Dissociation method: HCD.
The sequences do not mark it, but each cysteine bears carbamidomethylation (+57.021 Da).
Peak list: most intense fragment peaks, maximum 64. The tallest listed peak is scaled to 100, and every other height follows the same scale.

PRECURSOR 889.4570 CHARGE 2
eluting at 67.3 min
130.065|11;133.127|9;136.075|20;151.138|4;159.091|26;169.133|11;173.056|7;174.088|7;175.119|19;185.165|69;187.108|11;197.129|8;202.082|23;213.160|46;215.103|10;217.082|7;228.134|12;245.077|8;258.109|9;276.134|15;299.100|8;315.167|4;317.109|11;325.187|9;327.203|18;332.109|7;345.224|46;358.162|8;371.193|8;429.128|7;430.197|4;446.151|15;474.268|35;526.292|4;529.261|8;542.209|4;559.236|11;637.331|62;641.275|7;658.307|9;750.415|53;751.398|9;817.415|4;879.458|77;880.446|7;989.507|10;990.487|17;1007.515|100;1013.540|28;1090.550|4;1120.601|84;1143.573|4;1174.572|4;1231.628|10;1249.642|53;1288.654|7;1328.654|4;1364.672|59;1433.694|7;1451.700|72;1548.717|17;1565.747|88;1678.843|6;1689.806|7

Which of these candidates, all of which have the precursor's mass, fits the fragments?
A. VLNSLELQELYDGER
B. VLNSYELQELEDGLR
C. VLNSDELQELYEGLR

Option: C; peptide: VLNSDELQELYEGLR.

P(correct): 99%
Peak annotations: 175.119 = y_1; 345.224 = y_3; 474.268 = y_4; 637.331 = y_5; 750.415 = y_6; 879.458 = y_7; 1007.515 = y_8; 1120.601 = y_9; 1249.642 = y_10; 1364.672 = y_11; 1451.700 = y_12; 1565.747 = y_13; 1678.843 = y_14; 213.160 = b_2; 327.203 = b_3; 529.261 = b_5; 658.307 = b_6; 1433.694 = b_12; 989.507 = y_8-H2O; 990.487 = y_8-NH3; 1231.628 = y_10-H2O; 1548.717 = y_13-NH3; 641.275 = b_6-NH3; 185.165 = a_2; 880.446 = precursor-H2O^2+; 174.088 = NS-CO internal; 202.082 = NS internal; 217.082 = DE-CO internal; 228.134 = LN internal; 245.077 = DE internal; 258.109 = QE internal; 299.100 = NSD-H2O internal; 315.167 = LNS internal; 317.109 = NSD internal; 332.109 = SDE internal; 358.162 = DEL internal; 371.193 = ELQ internal; 430.197 = LNSD internal; 446.151 = NSDE internal; 136.075 = Y immonium